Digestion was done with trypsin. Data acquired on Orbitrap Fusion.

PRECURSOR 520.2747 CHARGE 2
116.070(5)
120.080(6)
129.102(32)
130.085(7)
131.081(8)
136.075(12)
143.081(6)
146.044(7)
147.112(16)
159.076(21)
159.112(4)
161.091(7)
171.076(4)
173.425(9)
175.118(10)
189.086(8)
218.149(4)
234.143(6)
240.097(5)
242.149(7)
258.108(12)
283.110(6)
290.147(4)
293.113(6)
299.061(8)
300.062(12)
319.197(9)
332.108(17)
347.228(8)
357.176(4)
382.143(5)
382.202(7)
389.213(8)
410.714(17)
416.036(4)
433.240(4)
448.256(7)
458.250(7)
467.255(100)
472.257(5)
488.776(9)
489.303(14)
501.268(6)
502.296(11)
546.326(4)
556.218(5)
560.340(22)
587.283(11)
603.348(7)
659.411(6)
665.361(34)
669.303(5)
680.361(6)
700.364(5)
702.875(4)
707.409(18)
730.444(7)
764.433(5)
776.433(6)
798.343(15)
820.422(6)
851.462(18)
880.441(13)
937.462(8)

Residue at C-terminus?
Arginine (R).

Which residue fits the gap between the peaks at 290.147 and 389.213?
Delta = 99.066; match: valine (V) (residue mass 99.068).

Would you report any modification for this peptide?
No modification to report.

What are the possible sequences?
STSVYLVDR
P(correct): 99%

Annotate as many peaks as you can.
{"y1": 175.118, "y2": 290.147, "y3": 389.213, "y4": 502.296, "y5": 665.361, "y6": 764.433, "y7": 851.462, "b2": 189.086, "b2-18": 171.076, "b3-18": 258.108, "b4-18": 357.176, "a2": 161.091, "imm. Y": 136.075}
Further peaks fit a co-eluting peptide: M[+15.9949]YAIIATGGK (2+), giving y1 147.112, b3 382.143, y5 433.240, y6 546.326, y7 659.411, y8 730.444